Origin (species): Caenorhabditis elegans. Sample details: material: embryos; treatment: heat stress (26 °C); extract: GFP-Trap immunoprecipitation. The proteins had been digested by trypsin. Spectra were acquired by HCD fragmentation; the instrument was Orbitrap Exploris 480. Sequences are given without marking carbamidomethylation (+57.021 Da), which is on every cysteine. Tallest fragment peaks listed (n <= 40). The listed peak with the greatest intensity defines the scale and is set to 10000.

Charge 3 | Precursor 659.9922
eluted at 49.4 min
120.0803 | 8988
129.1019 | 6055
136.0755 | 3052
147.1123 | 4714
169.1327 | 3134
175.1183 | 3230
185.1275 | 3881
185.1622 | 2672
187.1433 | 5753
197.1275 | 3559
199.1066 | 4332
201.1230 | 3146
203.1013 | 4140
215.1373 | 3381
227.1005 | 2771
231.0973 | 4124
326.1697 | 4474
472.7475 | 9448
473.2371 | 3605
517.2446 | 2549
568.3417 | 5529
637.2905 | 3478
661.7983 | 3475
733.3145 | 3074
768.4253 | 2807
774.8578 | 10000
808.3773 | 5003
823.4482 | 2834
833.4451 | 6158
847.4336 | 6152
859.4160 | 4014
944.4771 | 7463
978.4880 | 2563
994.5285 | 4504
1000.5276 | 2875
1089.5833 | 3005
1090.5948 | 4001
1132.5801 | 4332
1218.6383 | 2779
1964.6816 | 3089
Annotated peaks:
- 175.1183: y1 +R
- 637.2905: y5
- 847.4336: y7 +PI
- 944.4771: y8 +P
- 472.7475: y8 2+
- 1132.5801: y10 +ST
- 733.3145: b7
- 859.4160: y16-NH3 2+
- 326.1697: int(PID)
- 120.0803: F immonium
Possible sequences:
- QDATAM[Oxidation]VISTPPIDAFER, 0.90
PTMs: oxidation on M6; Calculated mass: 1976.9513 Da; Mass error: +1.7 ppm; Matched intensity: 31%; From protein: Transmembrane protein 53 (CELE_T10B11.6, Q9TZH8); Location: 189-206; Taxon: Caenorhabditis elegans; Neutral mass: 1976.955 Da